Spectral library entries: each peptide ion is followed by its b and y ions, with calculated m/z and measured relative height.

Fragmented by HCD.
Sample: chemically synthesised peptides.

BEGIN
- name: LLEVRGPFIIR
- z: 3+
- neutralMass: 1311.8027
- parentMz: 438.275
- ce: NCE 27
175.119 3 <y1>
227.175 5 <b2>
429.769 1 <y7++>
479.303 21 <y8++>
543.825 100 <y9++>
600.367 54 <y10++>
702.430 2 <y6>
912.530 2 <b8>
END

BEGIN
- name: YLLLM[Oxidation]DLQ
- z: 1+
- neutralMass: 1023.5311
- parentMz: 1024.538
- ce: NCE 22
277.155 4 <b2>
390.239 13 <b3>
503.323 12 <b4>
522.223 29 <y4>
635.307 24 <y5>
650.358 35 <b5>
748.391 19 <y6>
765.385 56 <b6>
878.469 100 <b7>
END

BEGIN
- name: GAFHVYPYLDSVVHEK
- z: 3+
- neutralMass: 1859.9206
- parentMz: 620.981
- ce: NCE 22
147.113 8 <y1>
276.155 11 <y2>
349.695 19 <y6++>
386.692 58 <b7++>
407.209 21 <y7++>
413.214 21 <y3>
463.751 27 <y8++>
468.224 27 <b8++>
512.283 44 <y4>
524.766 30 <b9++>
582.280 17 <b10++>
593.809 16 <y10++>
611.351 17 <y5>
625.796 5 <b11++>
675.325 63 <b6>
698.383 45 <y6>
724.875 5 <y12++>
772.378 5 <b7>
793.394 25 <b14++>
813.410 100 <y7>
926.494 33 <y8>
935.441 61 <b8>
1089.557 6 <y9>
1163.552 11 <b10>
END

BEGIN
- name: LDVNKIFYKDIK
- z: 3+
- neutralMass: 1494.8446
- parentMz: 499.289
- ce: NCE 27
147.113 15 <y1>
229.118 26 <b2>
260.197 79 <y2>
333.695 2 <y5++>
342.208 2 <b6++>
375.224 5 <y3>
407.229 1 <y6++>
442.230 2 <b4>
503.319 5 <y4>
527.818 5 <y8++>
561.321 2 <b9++>
570.325 9 <b5>
584.840 23 <y9++>
618.835 86 <b10++>
634.374 60 <y10++>
666.382 12 <y5>
675.377 1 <b11++>
691.888 100 <y11++>
813.451 18 <y6>
830.477 4 <b7>
926.535 12 <y7>
993.540 3 <b8>
1054.630 2 <y8>
1121.635 2 <b9>
1236.662 3 <b10>
END

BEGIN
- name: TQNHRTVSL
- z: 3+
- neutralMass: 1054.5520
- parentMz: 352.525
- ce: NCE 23
132.102 25 <y1>
219.134 11 <y2>
230.114 10 <b2>
319.162 5 <b5++>
369.686 23 <b6++>
413.730 6 <y7++>
419.220 44 <b7++>
462.736 100 <b8++>
477.759 6 <y8++>
575.351 1 <y5>
637.316 2 <b5>
738.364 2 <b6>
END

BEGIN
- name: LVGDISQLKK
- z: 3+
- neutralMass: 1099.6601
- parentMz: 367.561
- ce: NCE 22
147.113 5 <y1>
213.160 12 <b2>
275.208 2 <y2>
358.737 17 <y6++>
385.208 1 <b4>
388.292 3 <y3>
416.250 5 <y7++>
444.761 100 <y8++>
494.295 34 <y9++>
516.350 3 <y4>
603.382 17 <y5>
716.466 5 <y6>
831.493 2 <y7>
888.515 4 <y8>
END

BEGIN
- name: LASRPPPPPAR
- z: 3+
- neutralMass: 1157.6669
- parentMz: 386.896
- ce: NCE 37
175.119 84 <y1>
185.128 18 <b2>
214.634 12 <b4++>
220.634 2 <y4++>
246.156 4 <y2>
263.161 100 <b5++>
269.161 10 <y5++>
311.687 31 <b6++>
317.687 19 <y6++>
343.209 57 <y3>
360.214 3 <b7++>
366.214 15 <y7++>
428.262 29 <b4>
440.262 98 <y4>
444.264 2 <y8++>
487.780 22 <y9++>
523.299 46 <y10++>
525.314 19 <b5>
537.314 58 <y5>
622.367 2 <b6>
634.367 34 <y6>
731.420 79 <y7>
END

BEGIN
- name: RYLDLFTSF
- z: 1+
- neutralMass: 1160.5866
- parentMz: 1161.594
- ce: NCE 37
166.086 3 <y1>
253.118 5 <y2>
320.172 8 <b2>
354.166 3 <y3>
433.256 18 <b3>
548.283 100 <b4>
661.367 5 <b5>
808.435 4 <b6>
909.483 3 <b7>
996.515 5 <b8>
END